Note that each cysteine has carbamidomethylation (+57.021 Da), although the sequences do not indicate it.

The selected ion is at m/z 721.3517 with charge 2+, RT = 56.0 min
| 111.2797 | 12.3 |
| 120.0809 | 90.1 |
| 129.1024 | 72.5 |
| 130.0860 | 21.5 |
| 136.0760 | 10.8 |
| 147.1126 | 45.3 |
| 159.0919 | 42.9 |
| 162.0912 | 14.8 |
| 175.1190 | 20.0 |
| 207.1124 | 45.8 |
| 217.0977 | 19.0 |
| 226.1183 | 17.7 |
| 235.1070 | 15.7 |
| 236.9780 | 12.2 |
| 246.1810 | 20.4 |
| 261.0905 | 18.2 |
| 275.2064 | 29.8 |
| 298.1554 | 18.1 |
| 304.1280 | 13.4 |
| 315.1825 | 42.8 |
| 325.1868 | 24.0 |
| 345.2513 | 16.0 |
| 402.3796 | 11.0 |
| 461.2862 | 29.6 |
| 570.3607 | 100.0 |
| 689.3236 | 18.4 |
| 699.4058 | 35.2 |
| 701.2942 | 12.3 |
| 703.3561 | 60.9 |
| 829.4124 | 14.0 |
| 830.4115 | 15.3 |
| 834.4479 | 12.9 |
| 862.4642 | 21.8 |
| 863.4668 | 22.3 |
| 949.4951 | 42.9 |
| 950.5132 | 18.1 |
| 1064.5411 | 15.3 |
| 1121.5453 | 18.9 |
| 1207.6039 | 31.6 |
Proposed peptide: FSSGNSYEPQVVK
Probability correct: 99%
Not ruled out: nothing close
Modifications: none | Molecular formula: C64H96N16O22 | Theoretical neutral mass: 1440.6885 Da | Precursor error: +0.2 ppm | Share of listed intensity explained: 60% | Bond coverage: 8 of 12 | Species: Bacillus atrophaeus | Precursor neutral mass: 1440.689 Da
Interpreted peaks:
mz,ion
147.1126,y1 +K
246.1810,y2 +V
345.2513,y3 +V
570.3607,y5 +PQ
699.4058,y6 +E
862.4642,y7 +Y
949.4951,y8 +S
1207.6039,y11 +SGN
235.1070,b2 +FS
129.1024,y1-H2O
130.0860,y1-NH3
217.0977,b2-H2O
304.1280,b3-H2O
207.1124,a2
226.1183,PQ internal
325.1868,PQV internal
120.0809,imm(F)
136.0760,imm(Y)
863.4668,y7 isotope

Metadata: The biological source of the sample is Bacillus atrophaeus ATCC 9372. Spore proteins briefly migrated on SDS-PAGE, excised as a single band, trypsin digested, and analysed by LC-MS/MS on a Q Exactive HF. Sample details: strain: ATCC 9372; material: spores; extract: SDS-PAGE single band, trypsin digest. Protein cleavage by trypsin. The mass spectrometer was Q Exactive HF.